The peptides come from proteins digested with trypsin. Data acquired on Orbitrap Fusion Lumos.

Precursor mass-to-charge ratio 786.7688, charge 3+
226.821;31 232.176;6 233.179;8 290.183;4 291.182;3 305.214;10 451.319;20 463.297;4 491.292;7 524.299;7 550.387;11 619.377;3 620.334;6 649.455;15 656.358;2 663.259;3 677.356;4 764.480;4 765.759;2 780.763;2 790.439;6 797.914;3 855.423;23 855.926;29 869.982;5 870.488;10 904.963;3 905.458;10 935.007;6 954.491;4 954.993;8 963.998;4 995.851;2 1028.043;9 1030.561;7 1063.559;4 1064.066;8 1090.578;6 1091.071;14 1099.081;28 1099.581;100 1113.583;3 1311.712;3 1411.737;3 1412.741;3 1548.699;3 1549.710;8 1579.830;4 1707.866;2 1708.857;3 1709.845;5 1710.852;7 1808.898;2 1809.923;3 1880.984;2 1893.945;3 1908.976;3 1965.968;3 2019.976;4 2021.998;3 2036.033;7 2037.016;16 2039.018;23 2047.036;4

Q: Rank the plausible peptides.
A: {"[TMTpro]-WEGITRPYSAEDVVK[TMTpro]": "confident, 99%"}

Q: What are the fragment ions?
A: 305.214 = whole tag; 451.319 = y1+; 463.297 = a1+; 491.292 = b1+; 524.299 = b6++; 550.387 = y2+; 620.334 = b2+; 649.455 = y3+; 656.358 = y9++; 663.259 = PYSAED internal; 677.356 = b3+; 764.480 = y4+; 780.763 = precursor-H2O+++; 790.439 = b4+; 797.914 = b11++; 855.423 = b12++; 855.926 = b12++ isotope; 869.982 = y13++; 904.963 = b13++; 954.491 = b14++; 954.993 = b14++ isotope; 1030.561 = b6-NH3+; 1311.712 = y9+; 1709.845 = b12+; 1710.852 = b12+ isotope; 1808.898 = b13+